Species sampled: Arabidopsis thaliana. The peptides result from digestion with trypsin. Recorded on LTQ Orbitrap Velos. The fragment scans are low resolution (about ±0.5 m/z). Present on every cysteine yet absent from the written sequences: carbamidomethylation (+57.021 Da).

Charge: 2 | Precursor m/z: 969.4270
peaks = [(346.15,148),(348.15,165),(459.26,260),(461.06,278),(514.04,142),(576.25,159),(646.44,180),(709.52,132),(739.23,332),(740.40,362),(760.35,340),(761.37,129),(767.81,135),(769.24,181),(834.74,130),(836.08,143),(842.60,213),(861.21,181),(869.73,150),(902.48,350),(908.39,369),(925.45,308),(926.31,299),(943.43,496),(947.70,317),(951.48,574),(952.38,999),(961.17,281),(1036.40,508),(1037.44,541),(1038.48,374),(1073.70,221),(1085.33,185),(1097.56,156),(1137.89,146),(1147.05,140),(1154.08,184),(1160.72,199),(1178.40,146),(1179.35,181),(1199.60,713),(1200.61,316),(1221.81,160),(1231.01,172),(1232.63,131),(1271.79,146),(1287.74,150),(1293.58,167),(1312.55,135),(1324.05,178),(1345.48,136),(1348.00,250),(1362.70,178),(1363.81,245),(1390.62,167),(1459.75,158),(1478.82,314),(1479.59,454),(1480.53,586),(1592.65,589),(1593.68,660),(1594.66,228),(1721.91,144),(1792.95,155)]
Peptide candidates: {"[Formyl]-TAFIDYYEM[Oxidation]DDALQAK": "high, 90%"}
Modifications: formylation on the N-terminus and oxidation on M9; Intensity explained: 37%; Bonds covered: 10 of 15; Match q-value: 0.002; Precursor neutral mass: 1936.839 Da; Order not shown by the fragments: T1-A2, E8-M9, D11-A12, Q14-K16
Interpreted peaks:
346.15	y3
348.15	b3
459.26	y4
461.06	b4
576.25	b5
739.23	b6
760.35	y7
761.37	y7 M+1
869.73	y14^2+
902.48	b7
1036.40	y9
1178.40	b9
1199.60	y10
1200.61	y10 M+1
1293.58	b10
1345.48	y11-NH3
1362.70	y11
1390.62	b11-H2O
1479.59	b12
1592.65	b13
1593.68	b13 M+1